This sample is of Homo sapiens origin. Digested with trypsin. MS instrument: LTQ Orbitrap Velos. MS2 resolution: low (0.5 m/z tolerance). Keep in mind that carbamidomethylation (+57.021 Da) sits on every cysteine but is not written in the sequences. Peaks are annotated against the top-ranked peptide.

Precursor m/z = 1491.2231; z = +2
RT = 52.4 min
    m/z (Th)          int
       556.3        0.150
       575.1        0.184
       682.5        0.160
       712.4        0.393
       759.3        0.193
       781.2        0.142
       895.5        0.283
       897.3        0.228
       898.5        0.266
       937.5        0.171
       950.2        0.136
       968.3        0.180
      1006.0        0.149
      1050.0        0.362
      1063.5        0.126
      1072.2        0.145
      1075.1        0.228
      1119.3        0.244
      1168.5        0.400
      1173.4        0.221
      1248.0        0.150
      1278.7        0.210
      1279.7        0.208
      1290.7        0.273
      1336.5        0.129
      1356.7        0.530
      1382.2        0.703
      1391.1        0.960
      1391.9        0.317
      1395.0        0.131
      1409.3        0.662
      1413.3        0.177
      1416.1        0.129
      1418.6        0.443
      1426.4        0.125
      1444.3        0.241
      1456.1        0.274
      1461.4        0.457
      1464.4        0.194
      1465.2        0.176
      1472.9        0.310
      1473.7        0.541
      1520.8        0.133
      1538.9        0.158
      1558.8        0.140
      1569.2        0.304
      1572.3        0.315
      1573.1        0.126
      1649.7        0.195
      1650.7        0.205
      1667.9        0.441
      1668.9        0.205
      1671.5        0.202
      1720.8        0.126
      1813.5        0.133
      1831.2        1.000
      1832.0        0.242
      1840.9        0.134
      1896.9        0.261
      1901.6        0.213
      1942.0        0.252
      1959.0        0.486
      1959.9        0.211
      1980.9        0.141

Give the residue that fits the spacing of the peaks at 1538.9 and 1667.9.
Measured gap 129.0 versus residue mass 129.0: a match to glutamate (E).

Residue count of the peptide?
26 residues long.

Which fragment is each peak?
m/z 575.1: y5
m/z 712.4: y6 +H
m/z 897.3: y8 +GK
m/z 968.3: y9 +A
m/z 1168.5: y11 +SL
m/z 1538.9: y14 +ELQ
m/z 1667.9: y15 +E
m/z 1959.0: y17 +KY
m/z 1391.1: y24 2+
m/z 1063.5: y10-H2O
m/z 1278.7: y12-H2O
m/z 1520.8: y14-H2O
m/z 1649.7: y15-H2O
m/z 1426.4: b12-NH3
m/z 1279.7: y12-H2O M+1
m/z 1650.7: y15-H2O M+1
m/z 1668.9: y15 M+1
m/z 1959.9: y17 M+1

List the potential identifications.
AEAESMYQIKYEELQSLAGKHGDDLR [almost certain]

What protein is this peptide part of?
Keratin, type II cytoskeletal 8 (KRT8, P05787), residues 276 to 301.

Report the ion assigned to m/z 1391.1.
The peak at m/z 1391.1 belongs to y24 2+, i.e. the last 24 residues (AESMYQIKYEELQSLAGKHGDDLR), charge 2+.

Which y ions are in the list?
y5, y6, y8, y9, y11, y14, y15, y17 and y24.